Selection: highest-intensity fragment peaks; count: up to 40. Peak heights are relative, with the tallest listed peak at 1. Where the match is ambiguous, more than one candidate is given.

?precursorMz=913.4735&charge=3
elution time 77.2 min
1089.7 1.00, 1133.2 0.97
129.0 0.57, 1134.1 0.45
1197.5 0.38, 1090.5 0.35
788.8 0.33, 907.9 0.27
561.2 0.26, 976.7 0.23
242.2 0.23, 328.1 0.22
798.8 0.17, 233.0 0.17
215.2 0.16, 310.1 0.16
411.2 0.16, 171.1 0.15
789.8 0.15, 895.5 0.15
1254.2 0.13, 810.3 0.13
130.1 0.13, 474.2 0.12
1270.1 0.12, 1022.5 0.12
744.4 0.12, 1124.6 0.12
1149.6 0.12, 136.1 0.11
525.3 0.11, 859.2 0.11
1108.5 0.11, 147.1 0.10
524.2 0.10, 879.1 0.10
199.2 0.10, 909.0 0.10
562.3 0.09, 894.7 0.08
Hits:
* MTLKSPEYPDGRDIIVIGNDITYK (prob. 99%)
Formula: C122H196N30O39S | Error: -0.4 ppm | Backbone bonds with an ion: 13 of 23 | Observed mass: 2737.399 Da
Peaks accounted for:
y_1 147.1
y_2 310.1
y_3 411.2
y_4 524.2
y_7 810.3
y_9 1022.5
y_14^2 788.8
y_16^2 895.5
y_17^2 976.7
y_19^2 1089.7
y_20^2 1133.2
y_21^2 1197.5
b_2 233.0
b_4 474.2
b_5 561.2
b_20^2 1108.5
y_1-18 129.0
b_3-18 328.1
y_20-17^2 or y_20-18^2 1124.6
imm. Y 136.1
b_5 M+1 562.3

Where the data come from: Species of origin: Xenopus laevis. Recorded for this sample: material: egg extract; extract: biotinylated H3.3 N-terminal tail peptide pull-down, streptavidin beads. Cleaved with trypsin. Which instrument and fragmentation? Orbitrap Fusion and HCD. Expect fragment mass errors of up to 0.5 m/z.